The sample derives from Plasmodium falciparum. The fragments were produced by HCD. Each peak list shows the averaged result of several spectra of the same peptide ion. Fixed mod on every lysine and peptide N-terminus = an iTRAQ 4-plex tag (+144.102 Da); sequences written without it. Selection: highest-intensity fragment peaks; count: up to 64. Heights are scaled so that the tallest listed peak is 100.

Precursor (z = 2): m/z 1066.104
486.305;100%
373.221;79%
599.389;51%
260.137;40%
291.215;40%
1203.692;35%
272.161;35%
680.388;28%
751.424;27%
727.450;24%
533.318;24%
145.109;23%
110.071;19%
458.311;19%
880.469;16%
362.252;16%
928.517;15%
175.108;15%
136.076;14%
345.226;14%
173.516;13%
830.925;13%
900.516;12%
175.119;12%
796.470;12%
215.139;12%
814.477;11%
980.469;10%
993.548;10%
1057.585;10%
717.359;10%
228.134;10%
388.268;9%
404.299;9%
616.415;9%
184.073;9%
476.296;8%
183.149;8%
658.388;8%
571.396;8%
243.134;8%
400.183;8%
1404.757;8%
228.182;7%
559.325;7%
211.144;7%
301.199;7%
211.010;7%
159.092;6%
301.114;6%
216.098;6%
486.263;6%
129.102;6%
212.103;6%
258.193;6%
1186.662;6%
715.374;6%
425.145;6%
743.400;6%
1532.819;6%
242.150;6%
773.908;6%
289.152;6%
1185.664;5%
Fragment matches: y1 +K (291.215), y2 +A (362.252), y3 +N (476.296), y4 +G (533.318), y5 +F (680.388), y6 +A (751.424), y7 +E (880.469), y8 +L (993.548), y10 +PL (1203.692), y12 +SN (1404.757), y13 +Q (1532.819), b1 +D (260.137), b2 +I (373.221), b3 +I (486.305), b4 +L (599.389), b5 +Q (727.450), b6 +S (814.477), b7 +N (928.517), y10-NH3 (1186.662), b6-H2O (796.470), a2 (345.226), a3 (458.311), a4 (571.396), a7 (900.516), parent-NH3++ (1057.585), internal PL-CO (183.149), internal PL (211.144), internal NP (212.103), internal LE-CO (215.139), internal QS (216.098), internal LQ (242.150), internal LE (243.134), cleaved tag (145.109)
Proposed sequence: DIILQSNPLLEAFGNAK - secure
Modifications: only the fixed ones; Formula: C91[13C]6H159N23[15N]2O28; Calculated monoisotopic mass: 2130.1928 Da; Intensity explained: 70%; Bond coverage: 15 of 16; Order not shown by the fragments: P8-L9